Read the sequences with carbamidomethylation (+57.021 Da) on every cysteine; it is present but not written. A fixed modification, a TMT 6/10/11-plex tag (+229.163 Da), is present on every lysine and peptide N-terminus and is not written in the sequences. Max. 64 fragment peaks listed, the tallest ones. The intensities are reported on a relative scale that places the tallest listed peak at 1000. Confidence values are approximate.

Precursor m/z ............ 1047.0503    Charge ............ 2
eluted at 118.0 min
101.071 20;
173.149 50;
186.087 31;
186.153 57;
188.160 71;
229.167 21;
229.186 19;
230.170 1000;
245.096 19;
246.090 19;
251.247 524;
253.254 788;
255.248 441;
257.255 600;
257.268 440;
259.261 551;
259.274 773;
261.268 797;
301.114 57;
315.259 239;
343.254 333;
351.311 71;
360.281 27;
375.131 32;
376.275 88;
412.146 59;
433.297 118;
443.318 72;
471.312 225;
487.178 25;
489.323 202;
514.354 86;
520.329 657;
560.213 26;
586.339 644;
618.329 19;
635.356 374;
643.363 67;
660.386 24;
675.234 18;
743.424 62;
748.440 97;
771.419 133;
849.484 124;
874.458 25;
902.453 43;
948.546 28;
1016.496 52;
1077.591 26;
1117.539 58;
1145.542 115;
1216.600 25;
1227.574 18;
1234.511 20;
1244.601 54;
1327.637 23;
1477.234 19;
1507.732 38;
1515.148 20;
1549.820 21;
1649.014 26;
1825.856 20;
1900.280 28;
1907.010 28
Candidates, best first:
* LQN[Deamidated]GQMNEVTLN[Deamidated]SGK 0.99
Molecular formula: C82[13C]8H151N21[15N]2O31S | Calculated mass: 2092.0876 Da | Precursor mass error: -0.7 ppm | Intensity explained: 43% | Bond coverage: 14 of 14 | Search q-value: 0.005 | Source protein: Hemicentin (MGAL_10B047027, A0A8B6FU41) | Protein positions: 473-487 | Taxon: Mytilus galloprovincialis
Fragment matches: 230.17 (whole tag), 520.33 (y(3)+), 586.34 (b(3)+), 635.36 (y(4)+), 343.25 (b(1)+), 315.26 (a(1)+), 471.31 (b(2)+), 771.42 (b(5)+), 849.48 (y(6)+), 433.30 (y(2)+), 1145.54 (b(8)+), 748.44 (y(5)+), 376.28 (y(1)+), 443.32 (a(2)+), 643.36 (b(4)+), 743.42 (a(5)+), 301.11 (int(QN[Deamidated]G)), 1016.50 (b(7)+), 902.45 (b(6)+), 375.13 (int(MNE)), 948.55 (y(7)+), 1077.59 (y(8)+), 101.07 (immonium Q), 618.33 (y(4)-NH3+)

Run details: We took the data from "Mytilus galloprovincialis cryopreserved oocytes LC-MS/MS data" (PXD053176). Derived from Mytilus galloprovincialis. Experimental condition: material: oocytes; multiplexed conditions: seawater control, DMSO 1.5 M, ethylene glycol 1.5 M, each cryoprotectant with flash freezing or monitored slow freezing; fraction: 3. Digestion: trypsin. The peptides were measured on LTQ Orbitrap Elite.